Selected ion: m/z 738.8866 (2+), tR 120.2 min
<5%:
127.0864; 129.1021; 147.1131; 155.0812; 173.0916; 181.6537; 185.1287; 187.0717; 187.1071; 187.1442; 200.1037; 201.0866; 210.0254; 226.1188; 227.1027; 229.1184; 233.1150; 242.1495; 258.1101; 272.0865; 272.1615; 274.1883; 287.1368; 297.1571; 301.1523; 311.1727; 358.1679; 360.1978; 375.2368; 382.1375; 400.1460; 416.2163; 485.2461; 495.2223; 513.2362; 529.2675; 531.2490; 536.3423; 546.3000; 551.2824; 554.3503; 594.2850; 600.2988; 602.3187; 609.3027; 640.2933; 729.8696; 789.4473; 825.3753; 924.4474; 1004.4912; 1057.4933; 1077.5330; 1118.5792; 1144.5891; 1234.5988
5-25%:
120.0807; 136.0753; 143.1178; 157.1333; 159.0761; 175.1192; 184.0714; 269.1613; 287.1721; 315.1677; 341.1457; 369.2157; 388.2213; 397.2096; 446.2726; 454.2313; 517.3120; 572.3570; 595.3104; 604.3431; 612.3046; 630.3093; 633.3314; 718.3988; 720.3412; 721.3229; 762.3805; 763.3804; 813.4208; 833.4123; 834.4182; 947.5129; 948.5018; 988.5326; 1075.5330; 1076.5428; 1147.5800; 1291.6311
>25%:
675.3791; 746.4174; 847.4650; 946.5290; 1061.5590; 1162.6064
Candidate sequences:
#1 GSGITDVTAASAATVR, 99%
Modifications: none | Calculated mass: 1475.7580 Da | Precursor mass error: +0.4 ppm | Bond coverage: 12 of 15 | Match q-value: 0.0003 | Protein: Transcription-repair-coupling factor (mfd, P9WMQ5) | Organism: Mycobacterium tuberculosis
Fragment assignments: y1 175.1192, y2 274.1883, y3 375.2368, y4 446.2726, y5 517.3120, y6 604.3431, y7 675.3791, y8 746.4174, y9 847.4650, y10 946.5290, y11 1061.5590, y12 1162.6064, b4 315.1677, b5 416.2163, b6 531.2490, b7 630.3093, y12-H2O 1144.5891, b3-H2O 184.0714, b4-H2O 297.1571, b6-H2O 513.2362, b7-H2O 612.3046, a4 287.1721, a5 388.2213, a7 602.3187, internal-TA-H2O 155.0812, internal-AS 159.0761, internal-TA 173.0916, internal-GIT 272.1615, internal-AASA 301.1523

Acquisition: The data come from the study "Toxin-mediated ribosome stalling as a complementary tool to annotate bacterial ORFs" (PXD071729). Taxon: Mycobacterium tuberculosis H37Rv. Enzymatic digestion was performed using trypsin. Measured on Orbitrap Eclipse.